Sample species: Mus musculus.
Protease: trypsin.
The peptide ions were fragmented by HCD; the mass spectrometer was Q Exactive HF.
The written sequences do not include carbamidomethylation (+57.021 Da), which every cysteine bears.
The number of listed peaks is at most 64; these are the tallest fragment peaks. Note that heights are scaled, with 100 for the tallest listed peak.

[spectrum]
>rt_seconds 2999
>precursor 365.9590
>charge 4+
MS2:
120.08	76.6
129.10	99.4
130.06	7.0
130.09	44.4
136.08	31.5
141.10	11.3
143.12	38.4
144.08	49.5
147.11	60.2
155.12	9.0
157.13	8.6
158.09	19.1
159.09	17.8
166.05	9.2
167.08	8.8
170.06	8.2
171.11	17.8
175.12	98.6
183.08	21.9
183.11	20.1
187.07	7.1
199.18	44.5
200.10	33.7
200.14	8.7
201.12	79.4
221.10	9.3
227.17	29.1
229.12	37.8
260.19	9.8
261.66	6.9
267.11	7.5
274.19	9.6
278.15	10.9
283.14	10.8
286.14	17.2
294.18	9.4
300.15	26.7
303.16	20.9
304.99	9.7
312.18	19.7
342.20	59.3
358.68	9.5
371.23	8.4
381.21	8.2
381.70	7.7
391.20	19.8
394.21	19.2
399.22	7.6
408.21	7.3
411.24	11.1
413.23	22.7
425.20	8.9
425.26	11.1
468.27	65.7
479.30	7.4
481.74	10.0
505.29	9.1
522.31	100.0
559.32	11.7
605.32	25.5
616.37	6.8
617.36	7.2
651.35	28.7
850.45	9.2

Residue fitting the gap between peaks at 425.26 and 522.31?
Peak-to-peak difference 97.05; matches proline (P), residue mass 97.05.

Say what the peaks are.
175.12: y1+ +R, 312.18: y2+ +H, 425.26: y3+ +L, 522.31: y4+ +P, 261.66: y4++, 651.35: y5+ +E, 850.45: y7+ +AQ, 227.17: b2+ +IL, 342.20: b3+ +D, 413.23: b4+ +A, 158.09: y1-NH3+, 505.29: y4-NH3+, 381.21: y6-H2O++, 381.70: y6-NH3++, 199.18: a2+, 286.14: int. DAV, 300.15: int. LDA

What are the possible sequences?
1) ILDAVVAQEPLHR (99%)

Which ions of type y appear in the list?
y1, y2, y3, y4, y5 and y7.

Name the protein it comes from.
116 kDa U5 small nuclear ribonucleoprotein component (Eftud2, O08810), residues 790 to 802.

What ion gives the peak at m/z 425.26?
m/z 425.26 is identified as y3+, representing the last 3 residues (LHR), charge 1+.